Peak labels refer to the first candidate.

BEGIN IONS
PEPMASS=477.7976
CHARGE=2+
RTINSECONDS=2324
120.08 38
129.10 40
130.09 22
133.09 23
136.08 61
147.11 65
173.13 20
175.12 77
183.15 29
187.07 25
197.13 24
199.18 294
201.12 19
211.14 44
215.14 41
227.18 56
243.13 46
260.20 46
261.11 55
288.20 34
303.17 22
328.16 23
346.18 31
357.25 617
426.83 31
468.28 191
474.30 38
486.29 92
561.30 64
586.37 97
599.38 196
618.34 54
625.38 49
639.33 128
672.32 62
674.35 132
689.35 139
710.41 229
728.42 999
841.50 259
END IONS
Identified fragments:
- 147.11: y1 +K
- 260.20: y2 +L
- 357.25: y3 +P
- 486.29: y4 +E
- 599.38: y5 +I
- 728.42: y6 +E
- 841.50: y7 +I
- 227.18: b2 +LI
- 129.10: y1-H2O
- 130.09: y1-NH3
- 468.28: y4-H2O
- 710.41: y6-H2O
- 199.18: a2
- 183.15: int PL-CO
- 211.14: int PL
- 215.14: int IE-CO
- 243.13: int IE
Possible sequences: {"LIEIEPLK": "secure, 99%"}
Theoretical neutral mass: 953.5797 Da
Precursor error: +1.0 ppm
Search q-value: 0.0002
Precursor neutral mass: 953.581 Da

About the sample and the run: Sample source (organism): Chlamydomonas reinhardtii. Proteins were proteolysed with trypsin. Source instrument: Q Exactive HF.